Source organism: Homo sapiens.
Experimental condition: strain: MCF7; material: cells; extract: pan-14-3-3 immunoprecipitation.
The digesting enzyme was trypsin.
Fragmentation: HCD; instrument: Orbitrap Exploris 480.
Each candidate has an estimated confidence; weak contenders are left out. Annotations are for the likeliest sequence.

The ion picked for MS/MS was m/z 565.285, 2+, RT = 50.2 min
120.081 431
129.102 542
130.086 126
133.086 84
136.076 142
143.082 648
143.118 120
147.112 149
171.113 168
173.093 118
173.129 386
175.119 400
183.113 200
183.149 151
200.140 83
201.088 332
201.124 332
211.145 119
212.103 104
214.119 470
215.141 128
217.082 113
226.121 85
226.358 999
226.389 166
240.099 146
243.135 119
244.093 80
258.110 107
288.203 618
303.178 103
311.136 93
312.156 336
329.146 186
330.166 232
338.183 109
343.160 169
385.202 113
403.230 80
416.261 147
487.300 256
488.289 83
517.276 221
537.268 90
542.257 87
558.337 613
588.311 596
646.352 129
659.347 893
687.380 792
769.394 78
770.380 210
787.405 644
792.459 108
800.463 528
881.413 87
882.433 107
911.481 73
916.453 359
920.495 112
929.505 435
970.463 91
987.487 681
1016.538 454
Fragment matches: [(175.119, "y1 +R"), (288.203, "y2 +L"), (403.230, "y3 +D"), (517.276, "y4 +N"), (588.311, "y5 +A"), (659.347, "y6 +A"), (787.405, "y7 +Q"), (916.453, "y8 +E"), (987.487, "y9 +A"), (143.082, "b1 +[Carbamyl]-V"), (214.119, "b2 +A"), (343.160, "b3 +E"), (542.257, "b5 +QA"), (769.394, "y7-H2O"), (770.380, "y7-NH3"), (385.202, "y7-H2O 2+"), (970.463, "y9-NH3"), (311.136, "int. AEQ-H2O"), (329.146, "int. AEQ")]
Match: [Carbamyl]-VAEQAANDLR - strong, 90%
Calculated monoisotopic mass: 1128.5524 Da; Intensity explained: 39%; Backbone bonds with an ion: 9 of 9; Species: Homo sapiens; Observed mass: 1128.555 Da; Order not fixed by the main ion series: none